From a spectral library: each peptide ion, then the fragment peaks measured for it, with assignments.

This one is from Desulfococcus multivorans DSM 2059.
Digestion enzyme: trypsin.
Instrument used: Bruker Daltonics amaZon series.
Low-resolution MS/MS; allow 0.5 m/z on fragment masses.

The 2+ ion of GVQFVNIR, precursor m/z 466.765
388.62 ; intensité 100 y6^2+
457.70 ; intensité 33 parent-H2O^2+
648.34 ; intensité 30 y5
284.99 ; intensité 29 b3
402.23 ; intensité 24 y3
531.29 ; intensité 17 b5
432.25 ; intensité 15 b4
501.30 ; intensité 13 y4
380.10 ; intensité 12
758.38 ; intensité 10 b7
460.35 ; intensité 9
288.07 ; intensité 8 y2
174.97 ; intensité 7 y1
776.22 ; intensité 7 y6
514.29 ; intensité 7 b5-NH3
645.36 ; intensité 7 b6
156.90 ; intensité 6
449.70 ; intensité 6
763.22 ; intensité 4
129.08 ; intensité 4 a2
690.41 ; intensité 4
287.01 ; intensité 4
590.22 ; intensité 3
456.61 ; intensité 3
503.04 ; intensité 3
454.88 ; intensité 2
338.21 ; intensité 2
683.21 ; intensité 2
155.62 ; intensité 2
453.41 ; intensité 2
455.30 ; intensité 2
387.26 ; intensité 2
486.01 ; intensité 2
445.22 ; intensité 2
433.61 ; intensité 2
431.25 ; intensité 2
371.61 ; intensité 2
689.21 ; intensité 2
635.82 ; intensité 2
438.61 ; intensité 2
100.47 ; intensité 2
556.81 ; intensité 2
594.21 ; intensité 2
436.61 ; intensité 2
410.01 ; intensité 1
538.21 ; intensité 1
431.62 ; intensité 1
609.41 ; intensité 1
569.38 ; intensité 1
343.01 ; intensité 1
353.21 ; intensité 1
394.21 ; intensité 1
401.21 ; intensité 1
168.81 ; intensité 1
437.69 ; intensité 1
421.21 ; intensité 1
500.21 ; intensité 1
635.21 ; intensité 1
219.01 ; intensité 1
100.99 ; intensité 1
381.81 ; intensité 1
741.40 ; intensité 1
ID confidence: high, 99%

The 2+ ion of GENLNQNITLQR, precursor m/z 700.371
517.31 ; intensité 100 y4
559.24 ; intensité 68
866.37 ; intensité 64 b8-NH3
883.45 ; intensité 45 b8
416.27 ; intensité 32 y3
1097.59 ; intensité 28 b10
303.11 ; intensité 27 y2
607.34 ; intensité 25 y10^2+
683.29 ; intensité 23
849.33 ; intensité 19
986.53 ; intensité 11 y8
414.08 ; intensité 11 b4
985.39 ; intensité 9
1225.60 ; intensité 9 b11
987.50 ; intensité 8 y8 isotope
753.28 ; intensité 7 b7-NH3
528.27 ; intensité 7 b5
630.41 ; intensité 7 y5
639.28 ; intensité 7 b6-NH3
744.37 ; intensité 7 y6
873.54 ; intensité 7
984.62 ; intensité 7 b9
967.41 ; intensité 7 b9-NH3
1208.52 ; intensité 7 b11-NH3
696.01 ; intensité 7
574.41 ; intensité 6
631.40 ; intensité 6
745.34 ; intensité 6
693.53 ; intensité 6
1081.61 ; intensité 6 y9-H2O
579.21 ; intensité 6
386.23 ; intensité 6 a4
872.48 ; intensité 6 y7
695.17 ; intensité 5
1227.61 ; intensité 5
656.29 ; intensité 5 b6
829.02 ; intensité 5
857.81 ; intensité 5
754.36 ; intensité 5
771.42 ; intensité 5
1226.70 ; intensité 4 b11 isotope
647.41 ; intensité 4
736.30 ; intensité 4
653.81 ; intensité 4
1080.58 ; intensité 4 b10-NH3
746.38 ; intensité 4
694.06 ; intensité 4
174.92 ; intensité 4
1063.57 ; intensité 4
448.01 ; intensité 4
681.22 ; intensité 4
633.34 ; intensité 4
587.21 ; intensité 4
875.41 ; intensité 4
555.43 ; intensité 3
894.41 ; intensité 3
635.61 ; intensité 3
723.82 ; intensité 3
ID confidence: high, 99%

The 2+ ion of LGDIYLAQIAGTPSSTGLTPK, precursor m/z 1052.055
887.54 ; intensité 100 y9
1216.74 ; intensité 100 b12
1043.71 ; intensité 100
1116.68 ; intensité 82 y12
1045.52 ; intensité 74 y11
1198.70 ; intensité 57 b12-H2O
988.57 ; intensité 38 y10
1058.65 ; intensité 22 b10
1758.94 ; intensité 21 b18
1860.02 ; intensité 20 b19
1229.73 ; intensité 18 y13
1098.64 ; intensité 16 b11-NH3 or y12-H2O
1115.73 ; intensité 14 b11
1034.75 ; intensité 13
345.19 ; intensité 10 y3
244.06 ; intensité 9 y2
987.62 ; intensité 6 b9
516.19 ; intensité 4
515.34 ; intensité 4 y5
874.56 ; intensité 3 b8
1041.88 ; intensité 3
1842.93 ; intensité 3 b19-NH3
1040.98 ; intensité 3
970.71 ; intensité 3
1357.74 ; intensité 3 y14
1589.85 ; intensité 3
1030.68 ; intensité 2 a10
852.97 ; intensité 2 y17^2+
301.21 ; intensité 2
616.31 ; intensité 2 y6
1086.64 ; intensité 2
930.71 ; intensité 2
703.52 ; intensité 2
945.62 ; intensité 2
928.53 ; intensité 2
946.59 ; intensité 2
1358.70 ; intensité 2 y14 isotope
1211.69 ; intensité 2
1103.58 ; intensité 2
1180.69 ; intensité 2
969.52 ; intensité 2
1428.78 ; intensité 2
817.44 ; intensité 2
858.46 ; intensité 2
1741.94 ; intensité 2
433.42 ; intensité 2
830.54 ; intensité 2
675.51 ; intensité 2
882.00 ; intensité 2
746.45 ; intensité 2 b7
1085.77 ; intensité 2
1104.63 ; intensité 2
1022.01 ; intensité 1
875.06 ; intensité 1
1097.83 ; intensité 1
1842.11 ; intensité 1
574.41 ; intensité 1
1742.64 ; intensité 1
912.61 ; intensité 1
929.78 ; intensité 1
1181.73 ; intensité 1
702.42 ; intensité 1
1382.81 ; intensité 1 b14-H2O
ID confidence: high, 99%